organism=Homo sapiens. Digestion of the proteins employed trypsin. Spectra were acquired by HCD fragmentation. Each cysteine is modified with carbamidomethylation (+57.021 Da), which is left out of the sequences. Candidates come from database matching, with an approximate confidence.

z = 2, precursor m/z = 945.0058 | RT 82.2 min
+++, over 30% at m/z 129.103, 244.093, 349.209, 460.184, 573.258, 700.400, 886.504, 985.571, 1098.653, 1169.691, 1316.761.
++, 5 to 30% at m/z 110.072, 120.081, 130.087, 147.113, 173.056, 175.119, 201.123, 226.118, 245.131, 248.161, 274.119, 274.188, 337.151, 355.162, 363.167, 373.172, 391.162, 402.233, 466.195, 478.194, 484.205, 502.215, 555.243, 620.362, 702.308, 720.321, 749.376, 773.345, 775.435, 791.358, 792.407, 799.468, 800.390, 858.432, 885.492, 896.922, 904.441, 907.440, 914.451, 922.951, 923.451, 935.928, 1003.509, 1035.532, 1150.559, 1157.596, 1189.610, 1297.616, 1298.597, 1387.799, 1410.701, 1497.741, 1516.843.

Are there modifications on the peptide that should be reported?
Modifications to report: none.

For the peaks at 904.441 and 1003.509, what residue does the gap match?
The peaks are 99.068 apart, matching valine (V) with residue mass 99.068.

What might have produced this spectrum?
1. EDKEAFAIVSVPLSEVR - 90%
2. EDKEAFAIVSVPVSEIR - 5%
The evidence is split between these peptides.

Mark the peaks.
120.081 = Imm-F, 175.119 = y1, 201.123 = LS internal, 274.188 = y2, 355.162 = b3-H2O, 373.172 = b3, 484.205 = b4-H2O, 502.215 = b4, 555.243 = b5-H2O, 573.258 = b5, 700.400 = y6, 702.308 = b6-H2O, 720.321 = b6, 773.345 = b7-H2O, 791.358 = b7, 799.468 = y7, 886.504 = y8, 904.441 = b8, 985.571 = y9, 1003.509 = b9, 1098.653 = y10, 1169.691 = y11, 1189.610 = b11, 1316.761 = y12, 1387.799 = y13, 1516.843 = y14